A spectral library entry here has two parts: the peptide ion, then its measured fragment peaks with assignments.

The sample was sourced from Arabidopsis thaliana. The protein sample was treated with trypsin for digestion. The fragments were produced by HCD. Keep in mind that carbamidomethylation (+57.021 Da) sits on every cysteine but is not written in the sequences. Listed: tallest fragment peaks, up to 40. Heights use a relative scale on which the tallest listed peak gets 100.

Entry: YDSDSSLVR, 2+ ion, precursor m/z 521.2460
110.07 3
119.05 3
120.08 42
129.10 7
130.09 4
136.08 100 Imm-Y
147.11 8
175.12 11 y1
178.22 78
178.24 42
178.25 4
207.11 6
219.15 7
229.12 3
233.09 21
240.13 3
247.11 9
251.10 21 a2
257.16 5 y2-NH3
258.14 8
274.12 5
274.19 4 y2
276.16 8
279.10 15 b2
375.22 5
387.27 3 y3
398.21 11
421.18 5
422.18 4
474.30 6 y4
561.33 43 y5
631.35 5
649.29 3
676.36 16 y6
695.34 3
763.39 64 y7
794.42 3
860.41 9 y8-H2O
861.40 3 y8-NH3
878.42 43 y8
Assignment confidence: 0.99

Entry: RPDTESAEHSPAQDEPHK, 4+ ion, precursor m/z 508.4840
178.22 100
178.24 25
178.25 5
178.26 2
221.13 2
225.10 2
226.15 3
235.08 5
235.12 5
244.17 7
263.10 2
284.17 4 y2
369.19 4 b3
381.22 6 y3
383.12 2
459.16 2
470.23 4 b4
475.23 3
475.72 8
499.22 2
512.22 3 b9++
530.27 2
546.74 3 b10-H2O++
555.74 5 b10++
589.26 2
599.28 3 b5
615.27 2
625.29 4 y5
639.79 3 b12++
668.30 2 b6-H2O
736.33 3 y6-NH3
766.38 2
886.39 4 b8
921.44 3 y8
1023.43 2 b9
1043.64 2
1110.48 3 b10
1175.49 2
1505.67 2
Assignment confidence: 0.99

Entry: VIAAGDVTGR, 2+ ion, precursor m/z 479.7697
105.07 4
110.07 4
115.09 5 int. AA-CO
120.08 5
129.10 11
130.09 5
136.08 4
143.08 5 int. AA
147.11 6
157.13 5 int. IA-CO
158.09 4 y1-NH3
175.12 11 y1
178.23 37
185.13 6 int. IA
185.16 64 a2
213.16 27 b2
215.95 3
232.14 3 y2
244.09 4 int. AGD
284.20 8 b3
291.17 4
315.13 5 int. AAGD
316.16 7 y3-NH3
333.19 4 y3
386.21 3
432.26 31 y4
476.25 5
483.32 4
496.82 4
497.33 4
512.25 4
547.35 10
561.34 7
604.31 24 y6
675.34 29 y7
729.37 4
746.38 100 y8
761.38 6
774.41 3
859.46 5 y9
Assignment confidence: 0.99

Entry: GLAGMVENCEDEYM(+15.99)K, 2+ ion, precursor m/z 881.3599
143.12 5 a2
147.11 2 y1
171.11 5 b2
178.22 100
178.24 2
181.13 1
195.11 1
197.13 2
199.18 2
202.31 1
205.06 1
242.15 3 b3
245.08 1
260.11 2
275.08 1
280.17 4
294.15 2 y2
299.17 2 b4
337.19 1
353.22 2
354.21 4
359.18 1
457.22 2 y3
522.25 2 y4-CH4SO
831.86 2
1040.40 2 y8-CH4SO
1104.40 3 y8
1133.48 2
1151.45 2
1152.43 2
1169.45 4 y9-CH4SO
1170.43 3
1217.45 4
1233.46 2 y9
1268.50 4
1316.51 2
1332.50 2 y10
1490.83 2
Assignment confidence: 0.98

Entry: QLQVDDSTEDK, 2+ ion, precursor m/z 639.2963
120.08 16
129.10 7 y1-H2O
130.09 5 y1-NH3
132.10 6
147.11 6 y1
175.12 3
178.22 68
178.24 100
178.25 8
183.11 4
196.14 6
197.13 10
214.15 12 a2
224.14 7 b2-H2O
225.12 6 b2-NH3
247.52 3
262.14 11 y2
282.63 3
305.18 3
325.18 4
353.18 9 b3-NH3
368.19 3
371.60 3
373.17 4 y3-H2O
492.23 4 y4
502.78 4
509.72 4 y9-H2O++
515.77 4
537.79 5
579.26 10 y5
694.29 5 y6
803.41 7
805.42 3
809.31 15 y7
908.38 11 y8
949.45 4
957.40 3
1019.41 6 y9-NH3
1149.54 4 y10
1219.44 3
Assignment confidence: 0.99

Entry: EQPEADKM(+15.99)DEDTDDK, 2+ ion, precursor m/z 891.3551
147.08 5
147.11 7 y1
178.21 17
178.23 100
199.11 5
227.10 10
240.10 13 b2-H2O
241.08 5 b2-NH3
258.11 11 b2
262.14 18 y2
298.14 7 int. PEA
329.72 3
377.17 5 y3
413.17 12 int. PEAD
478.21 7 y4
541.27 4
593.24 5 y5
617.77 4
649.76 5 y11++
722.29 7 y6
730.80 20 y13-CH4SO++
753.79 4 y13-H2O++
762.81 29 y13++
786.33 4
803.33 4
837.31 9 y7
850.36 8
850.84 4
920.35 9
983.40 3
984.37 6
1048.43 9
1163.47 8 y10-CH4SO
1227.46 5 y10
1234.51 8 y11-CH4SO
1263.47 5
1298.53 5
1314.49 4
1460.59 18 y13-CH4SO
1524.60 15 y13
Assignment confidence: 0.99